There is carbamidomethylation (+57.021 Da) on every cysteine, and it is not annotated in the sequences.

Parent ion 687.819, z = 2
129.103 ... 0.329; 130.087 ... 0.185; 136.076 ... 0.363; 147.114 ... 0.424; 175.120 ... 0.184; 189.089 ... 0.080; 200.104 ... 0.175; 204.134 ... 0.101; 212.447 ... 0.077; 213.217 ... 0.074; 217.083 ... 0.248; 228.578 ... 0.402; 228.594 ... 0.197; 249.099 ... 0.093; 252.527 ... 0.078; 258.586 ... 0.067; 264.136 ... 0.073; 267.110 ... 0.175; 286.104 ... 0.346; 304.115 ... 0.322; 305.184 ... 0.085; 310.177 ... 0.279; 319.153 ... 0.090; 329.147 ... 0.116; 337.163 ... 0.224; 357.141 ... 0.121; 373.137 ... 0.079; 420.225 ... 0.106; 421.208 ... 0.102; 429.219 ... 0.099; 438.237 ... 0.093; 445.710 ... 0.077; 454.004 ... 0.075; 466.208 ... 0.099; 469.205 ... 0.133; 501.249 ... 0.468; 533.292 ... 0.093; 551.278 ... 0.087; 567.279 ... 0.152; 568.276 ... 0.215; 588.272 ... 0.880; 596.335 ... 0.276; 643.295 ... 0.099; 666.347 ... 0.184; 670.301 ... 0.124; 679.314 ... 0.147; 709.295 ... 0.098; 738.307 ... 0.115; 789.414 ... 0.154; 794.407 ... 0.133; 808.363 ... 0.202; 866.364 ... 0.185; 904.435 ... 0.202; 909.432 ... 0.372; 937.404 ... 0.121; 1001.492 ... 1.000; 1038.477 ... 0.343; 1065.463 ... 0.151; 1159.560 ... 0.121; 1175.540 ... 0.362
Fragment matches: 147.114: y_1 +K, 310.177: y_2 +Y, 438.237: y_3 +Q, 567.279: y_4 +E, 666.347: y_5 +V, 794.407: y_6 +Q, 909.432: y_7 +D, 1038.477: y_8 +E, 1175.540: y_9 +H, 588.272: y_9^2, 200.104: b_2 +AQ, 337.163: b_3 +H, 466.208: b_4 +E, 709.295: b_6 +DQ, 808.363: b_7 +V, 937.404: b_8 +E, 469.205: b_8^2, 1065.463: b_9 +Q, 129.103: y_1-H2O, 130.087: y_1-NH3, 420.225: y_3-H2O, 421.208: y_3-NH3, 643.295: y_10-H2O^2, 319.153: b_3-H2O, 249.099: internal HE-H2O, 267.110: internal HE, 373.137: internal EDQ, 136.076: imm(Y)
Match: AQHEDQVEQYK (high)
Modifications: none | Calculated monoisotopic mass: 1373.6212 Da | Share of listed intensity explained: 50% | Source protein: Prelamin-A/C (LMNA, P02545) | Location: 250-260 | Precursor neutral mass: 1373.623 Da | Order not shown by the fragments: A1-Q2

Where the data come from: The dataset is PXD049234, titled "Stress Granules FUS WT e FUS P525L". Taxonomy: Homo sapiens. Proteins were proteolysed with trypsin. For these measurements the instrument was Orbitrap Exploris 480 and fragmentation was done by HCD.